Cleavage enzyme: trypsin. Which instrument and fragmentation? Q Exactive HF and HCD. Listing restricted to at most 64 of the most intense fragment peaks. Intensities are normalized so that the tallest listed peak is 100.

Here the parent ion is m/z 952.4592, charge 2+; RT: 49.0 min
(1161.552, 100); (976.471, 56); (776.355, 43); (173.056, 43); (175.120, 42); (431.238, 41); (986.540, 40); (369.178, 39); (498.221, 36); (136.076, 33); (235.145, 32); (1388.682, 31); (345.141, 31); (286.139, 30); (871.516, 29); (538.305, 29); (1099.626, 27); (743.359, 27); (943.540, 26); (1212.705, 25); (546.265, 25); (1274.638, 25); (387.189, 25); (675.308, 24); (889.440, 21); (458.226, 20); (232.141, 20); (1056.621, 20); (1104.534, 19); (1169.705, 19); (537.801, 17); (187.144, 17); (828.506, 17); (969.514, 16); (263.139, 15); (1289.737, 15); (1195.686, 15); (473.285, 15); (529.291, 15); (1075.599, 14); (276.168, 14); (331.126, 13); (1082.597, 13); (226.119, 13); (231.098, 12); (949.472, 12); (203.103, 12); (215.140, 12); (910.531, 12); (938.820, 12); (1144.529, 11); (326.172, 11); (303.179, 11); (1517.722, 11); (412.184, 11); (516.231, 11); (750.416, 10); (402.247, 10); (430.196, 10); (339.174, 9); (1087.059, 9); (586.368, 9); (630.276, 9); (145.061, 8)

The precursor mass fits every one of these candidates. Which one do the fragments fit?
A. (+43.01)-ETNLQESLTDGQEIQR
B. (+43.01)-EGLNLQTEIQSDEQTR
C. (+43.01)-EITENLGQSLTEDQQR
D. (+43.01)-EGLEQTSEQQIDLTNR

Option C: (+43.01)-EITENLGQSLTEDQQR. For the b and y ions, the match counts are 3 for A, 4 for B, 19 for C and 2 for D.

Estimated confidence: 0.90
Assigned peaks:
145.061: a1
173.056: b1
175.120: y1
187.144: int IT-CO
203.103: int TE-CO
215.140: int IT
231.098: int TE
286.139: b2
303.179: y2
345.141: int TEN
369.178: b3-H2O
387.189: b3
431.238: y3
458.226: int ITEN
498.221: b4-H2O
516.231: b4
546.265: y4
630.276: b5
675.308: y5
743.359: b6
776.355: y6
889.440: y7
976.471: y8
1104.534: y9
1144.529: y10-NH3
1161.552: y10
1274.638: y11
1388.682: y12
1517.722: y13